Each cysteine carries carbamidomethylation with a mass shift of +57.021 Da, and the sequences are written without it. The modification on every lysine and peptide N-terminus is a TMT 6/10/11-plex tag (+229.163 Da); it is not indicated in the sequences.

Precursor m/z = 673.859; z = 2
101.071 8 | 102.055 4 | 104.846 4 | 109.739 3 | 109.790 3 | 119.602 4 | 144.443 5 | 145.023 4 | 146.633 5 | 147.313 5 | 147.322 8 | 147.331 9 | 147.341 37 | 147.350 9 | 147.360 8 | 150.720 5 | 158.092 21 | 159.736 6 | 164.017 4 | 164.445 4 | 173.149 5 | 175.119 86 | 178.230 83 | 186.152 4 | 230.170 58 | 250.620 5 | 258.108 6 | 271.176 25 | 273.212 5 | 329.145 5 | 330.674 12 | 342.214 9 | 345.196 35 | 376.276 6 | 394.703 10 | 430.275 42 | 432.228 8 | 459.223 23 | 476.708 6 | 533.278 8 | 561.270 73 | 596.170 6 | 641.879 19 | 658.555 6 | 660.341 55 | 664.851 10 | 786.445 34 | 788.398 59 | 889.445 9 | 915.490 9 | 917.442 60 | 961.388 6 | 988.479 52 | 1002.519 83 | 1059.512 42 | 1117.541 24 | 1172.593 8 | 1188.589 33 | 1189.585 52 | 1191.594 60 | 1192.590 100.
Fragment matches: y1+ = 175.119, y4+ = 430.275, y7+ = 786.445, y8+ = 915.490, y9+ = 1002.519, b1+ = 345.196, b2+ = 432.228, b3+ = 561.270, b4+ = 660.341, b5+ = 788.398, b6+ = 917.442, b7+ = 988.479, b8+ = 1059.512, b9+ = 1172.593, y1-NH3+ = 158.092, y2-NH3+ = 271.176, y3-NH3+ = 342.214, a3+ = 533.278, a6+ = 889.445, precursor-H2O++ = 664.851, int(QE) = 258.108, int(QEA) = 329.145, Imm-Q = 101.071, Imm-E = 102.055, intact tag = 230.170
Likeliest peptide: DSEVQEAALR
Confidence: 99%
Not ruled out: n/a
Mods: only the fixed ones
Calculated monoisotopic mass: 1345.7040 Da
Bonds covered: 9 of 9
Measured neutral mass: 1345.703 Da

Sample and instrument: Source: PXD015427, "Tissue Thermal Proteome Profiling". Origin (species): Rattus norvegicus. Digestion enzyme: trypsin. Instrument used: Q Exactive. Fragmentation used: HCD.